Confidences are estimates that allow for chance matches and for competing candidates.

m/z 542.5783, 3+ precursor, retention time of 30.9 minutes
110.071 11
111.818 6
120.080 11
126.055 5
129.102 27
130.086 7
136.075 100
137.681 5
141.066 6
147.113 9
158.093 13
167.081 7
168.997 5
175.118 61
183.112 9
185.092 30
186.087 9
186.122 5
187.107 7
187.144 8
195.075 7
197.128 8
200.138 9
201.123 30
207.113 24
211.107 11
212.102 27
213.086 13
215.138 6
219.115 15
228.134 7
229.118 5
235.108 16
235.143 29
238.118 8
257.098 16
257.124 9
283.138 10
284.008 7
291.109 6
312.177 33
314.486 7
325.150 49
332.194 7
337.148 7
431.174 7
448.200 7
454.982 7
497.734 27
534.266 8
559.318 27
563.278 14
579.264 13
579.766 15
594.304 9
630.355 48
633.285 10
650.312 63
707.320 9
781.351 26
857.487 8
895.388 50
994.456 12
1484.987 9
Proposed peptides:
- DPNAAYVNMSNHHR (prob. 0.99)
PTMs: none
Formula: C67H100N24O22S
Theoretical neutral mass: 1624.7165 Da
Precursor mass error: -2.1 ppm
Intensity explained: 57%
Cleavages seen: 9 of 13
Protein: Corticosteroid-binding globulin (SERPINA6, P08185)
Residues: 24-37
Neutral mass: 1624.713 Da
Stretches of unproven order: D1-P2, N3-A5, N11-H12
Assigned peaks: 175.118 -> y1 | 312.177 -> y2 | 563.278 -> y4 | 650.312 -> y5 | 781.351 -> y6 | 895.388 -> y7 | 448.200 -> y7(2+) | 994.456 -> y8 | 497.734 -> y8(2+) | 579.264 -> y9(2+) | 707.320 -> y12(2+) | 213.086 -> b2 | 158.093 -> y1-NH3 | 633.285 -> y5-NH3 | 195.075 -> b2-H2O | 185.092 -> a2 | 186.087 -> int(NA) | 207.113 -> int(AY-CO) | 212.102 -> int(PN) | 235.108 -> int(AY) | 257.124 -> int(NAA) | 283.138 -> int(PNA) | 110.071 -> immonium H | 136.075 -> immonium Y | 579.766 -> y9(2+) M+1

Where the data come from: The sample originates from Homo sapiens. Fragmentation used: HCD.